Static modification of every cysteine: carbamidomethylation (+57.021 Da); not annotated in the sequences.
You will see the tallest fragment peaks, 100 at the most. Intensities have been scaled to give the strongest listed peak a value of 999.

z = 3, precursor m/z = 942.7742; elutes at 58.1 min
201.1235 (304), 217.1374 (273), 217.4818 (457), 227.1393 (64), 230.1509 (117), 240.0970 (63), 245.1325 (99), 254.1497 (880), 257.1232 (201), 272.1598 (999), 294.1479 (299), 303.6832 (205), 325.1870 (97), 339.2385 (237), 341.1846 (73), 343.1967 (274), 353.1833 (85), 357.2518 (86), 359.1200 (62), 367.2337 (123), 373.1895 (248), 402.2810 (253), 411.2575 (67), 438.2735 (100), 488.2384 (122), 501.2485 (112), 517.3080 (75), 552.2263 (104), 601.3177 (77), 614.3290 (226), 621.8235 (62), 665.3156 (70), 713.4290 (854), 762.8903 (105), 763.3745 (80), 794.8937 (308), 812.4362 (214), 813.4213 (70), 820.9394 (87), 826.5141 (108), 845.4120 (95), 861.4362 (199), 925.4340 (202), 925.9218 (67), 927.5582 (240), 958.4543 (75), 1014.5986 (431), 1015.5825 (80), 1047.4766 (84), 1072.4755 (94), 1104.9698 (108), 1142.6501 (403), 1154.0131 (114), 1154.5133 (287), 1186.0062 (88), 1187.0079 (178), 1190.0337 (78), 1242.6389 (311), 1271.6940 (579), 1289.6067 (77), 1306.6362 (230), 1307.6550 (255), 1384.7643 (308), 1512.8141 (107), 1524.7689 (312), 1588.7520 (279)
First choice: LASLAYDDQCTPANPRQPYIEEM[+15.9949]K (fairly high)
PTMs: oxidation on M23; Calculated monoisotopic mass: 2825.3000 Da; Backbone bonds with an ion: 9 of 23; From protein: Aldehyde-alcohol dehydrogenase (adhE, A0AAX1K2M4); Position in protein: 859-882; Taxon: Streptococcus mutans; Observed mass: 2825.301 Da
Fragment annotation: [(230.1509, "y2-CH4SO+"), (254.1497, "b3-H2O+"), (272.1598, "b3+"), (294.1479, "y2+"), (343.1967, "int ASLA"), (359.1200, "int DDQ"), (367.2337, "b4-H2O+"), (438.2735, "b5-H2O+"), (552.2263, "y4+"), (601.3177, "y5-CH4SO+"), (665.3156, "y5+"), (762.8903, "y13-CH4SO++"), (794.8937, "y13++"), (845.4120, "y14++"), (861.4362, "y7-CH4SO+"), (925.4340, "y7+"), (1154.0131, "y19-CH4SO++"), (1154.5133, "y19-CH4SO++ 13C"), (1186.0062, "y19++"), (1242.6389, "y10-CH4SO+"), (1289.6067, "y10-NH3+"), (1306.6362, "y10+"), (1524.7689, "y13-CH4SO+"), (1588.7520, "y13+")]
Probable second peptide in the scan: MIQQLEQSTLPVDKVR/2 at m/z 943.01, with b2+ 245.1325, b3+ 373.1895, y3+ 402.2810, b4+ 501.2485, y4+ 517.3080, b5+ 614.3290, y6+ 713.4290, y7+ 826.5141, y8+ 927.5582, y10+ 1142.6501, y11+ 1271.6940, y12+ 1384.7643

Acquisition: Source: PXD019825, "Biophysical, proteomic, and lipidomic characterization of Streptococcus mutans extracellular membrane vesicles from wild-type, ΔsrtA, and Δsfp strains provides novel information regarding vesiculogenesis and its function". The specimen is from Streptococcus mutans serotype C. The sample: material: cytoplasmic membrane; medium: Terleckyj defined medium; genotype: wild type. Proteolysis was carried out with trypsin. These spectra were measured on Q Exactive HF.